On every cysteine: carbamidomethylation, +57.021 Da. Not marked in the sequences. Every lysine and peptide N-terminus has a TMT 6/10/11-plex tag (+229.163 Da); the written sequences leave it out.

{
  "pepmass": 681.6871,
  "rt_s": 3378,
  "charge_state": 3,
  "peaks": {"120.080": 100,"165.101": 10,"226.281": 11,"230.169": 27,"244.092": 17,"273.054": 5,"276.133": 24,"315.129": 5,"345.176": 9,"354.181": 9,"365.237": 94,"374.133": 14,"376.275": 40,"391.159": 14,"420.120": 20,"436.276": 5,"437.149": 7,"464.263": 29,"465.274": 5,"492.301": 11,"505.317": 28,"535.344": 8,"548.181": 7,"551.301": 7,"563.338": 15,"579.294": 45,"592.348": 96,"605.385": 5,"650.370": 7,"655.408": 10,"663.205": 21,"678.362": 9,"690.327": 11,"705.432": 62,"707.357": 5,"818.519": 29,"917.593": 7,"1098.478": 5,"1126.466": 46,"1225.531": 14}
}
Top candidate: CEFQ(-17.03)DAYVLLSEK
Assignment confidence: more likely than not
Alternatives: nothing close
Measured neutral mass: 2042.039 Da
Fragment matches: 376.275 = y1; 505.317 = y2; 592.348 = y3; 705.432 = y4; 818.519 = y5; 1126.466 = b7; 1225.531 = b8; 1098.478 = a7; 374.133 = internal-FQ(-17.03)D; 120.080 = imm(F); 230.169 = intact tag

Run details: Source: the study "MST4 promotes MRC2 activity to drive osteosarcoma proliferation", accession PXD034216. Sample from Homo sapiens. The sample: strain: SaOS-2; material: osteosarcoma cells; tmt mix: MST4 overexpression and empty vector control, three replicates each. The enzyme used for digestion was trypsin. Precursors were fragmented using HCD; instrument: Orbitrap Fusion.